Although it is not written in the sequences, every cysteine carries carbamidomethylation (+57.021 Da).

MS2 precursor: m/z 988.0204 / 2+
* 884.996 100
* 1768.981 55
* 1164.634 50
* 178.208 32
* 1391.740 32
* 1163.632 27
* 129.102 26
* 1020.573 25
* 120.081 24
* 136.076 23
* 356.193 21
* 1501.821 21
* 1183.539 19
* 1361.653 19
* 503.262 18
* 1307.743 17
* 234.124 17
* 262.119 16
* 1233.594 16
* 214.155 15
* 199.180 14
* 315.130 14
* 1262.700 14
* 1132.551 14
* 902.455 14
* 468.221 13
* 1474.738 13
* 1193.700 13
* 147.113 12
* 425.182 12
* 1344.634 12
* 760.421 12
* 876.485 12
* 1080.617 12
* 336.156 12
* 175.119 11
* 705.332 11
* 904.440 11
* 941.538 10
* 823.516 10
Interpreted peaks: -
Peptide candidates: unknown

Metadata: Source organism: Borreliella burgdorferi. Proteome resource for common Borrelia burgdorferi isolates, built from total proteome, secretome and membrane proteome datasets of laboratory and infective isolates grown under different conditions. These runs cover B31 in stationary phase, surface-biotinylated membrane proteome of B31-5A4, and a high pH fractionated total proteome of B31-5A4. Experimental condition: run type: fraction series; strain: B31-5A4; extract: total proteome, high pH reversed-phase fractionation; fraction: fraction 12.